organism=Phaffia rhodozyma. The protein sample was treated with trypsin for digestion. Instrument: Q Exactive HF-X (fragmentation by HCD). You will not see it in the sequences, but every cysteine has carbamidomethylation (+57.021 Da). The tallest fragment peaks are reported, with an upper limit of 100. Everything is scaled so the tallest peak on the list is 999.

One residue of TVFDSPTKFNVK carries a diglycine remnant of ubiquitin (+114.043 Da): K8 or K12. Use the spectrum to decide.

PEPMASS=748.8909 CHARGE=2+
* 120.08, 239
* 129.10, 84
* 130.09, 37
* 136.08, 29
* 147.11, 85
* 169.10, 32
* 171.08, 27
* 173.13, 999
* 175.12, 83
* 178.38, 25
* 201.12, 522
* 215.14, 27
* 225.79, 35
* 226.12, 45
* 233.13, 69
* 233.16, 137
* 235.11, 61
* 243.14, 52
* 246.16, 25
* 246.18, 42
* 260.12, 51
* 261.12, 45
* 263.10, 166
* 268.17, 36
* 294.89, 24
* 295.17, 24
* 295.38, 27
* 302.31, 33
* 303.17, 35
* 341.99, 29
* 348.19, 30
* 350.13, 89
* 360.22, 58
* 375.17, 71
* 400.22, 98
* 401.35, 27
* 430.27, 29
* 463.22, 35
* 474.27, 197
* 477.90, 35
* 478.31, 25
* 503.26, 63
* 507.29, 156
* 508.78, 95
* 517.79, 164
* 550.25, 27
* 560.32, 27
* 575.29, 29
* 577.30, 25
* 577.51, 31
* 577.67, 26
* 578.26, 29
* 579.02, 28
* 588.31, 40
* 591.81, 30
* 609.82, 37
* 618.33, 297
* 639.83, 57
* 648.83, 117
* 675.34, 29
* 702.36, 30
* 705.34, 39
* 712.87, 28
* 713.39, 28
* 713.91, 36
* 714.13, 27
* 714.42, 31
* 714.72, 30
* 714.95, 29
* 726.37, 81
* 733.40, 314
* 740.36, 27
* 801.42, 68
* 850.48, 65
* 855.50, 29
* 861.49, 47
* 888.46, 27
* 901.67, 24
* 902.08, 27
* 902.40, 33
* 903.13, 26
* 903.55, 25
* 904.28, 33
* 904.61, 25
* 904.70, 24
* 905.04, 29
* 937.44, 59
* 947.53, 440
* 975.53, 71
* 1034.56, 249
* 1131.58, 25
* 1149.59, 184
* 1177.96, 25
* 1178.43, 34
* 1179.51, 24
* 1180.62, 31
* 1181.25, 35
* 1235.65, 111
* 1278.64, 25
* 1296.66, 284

K8 accounts for y1 at 147.11, y2 at 246.18 and y4 at 507.29, which K12 cannot do. The peptide is TVFDSPTK[GG]FNVK, with the modification on K8.

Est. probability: 99%
Matched peaks:
147.11	y1 +K
246.18	y2 +V
360.22	y3 +N
507.29	y4 +F
850.48	y6 +TK[GG]
947.53	y7 +P
474.27	y7++
1034.56	y8 +S
517.79	y8++
1149.59	y9 +D
575.29	y9++
1296.66	y10 +F
648.83	y10++
201.12	b2 +TV
348.19	b3 +F
463.22	b4 +D
550.25	b5 +S
129.10	y1-H2O
130.09	y1-NH3
508.78	y8-H2O++
1131.58	y9-H2O
1278.64	y10-H2O
639.83	y10-H2O++
173.13	a2
235.11	internal-FD-CO
263.10	internal-FD
350.13	internal-FDS
588.31	internal-PTK[GG]F
702.36	internal-PTK[GG]FN
801.42	internal-PTK[GG]FNV
120.08	imm F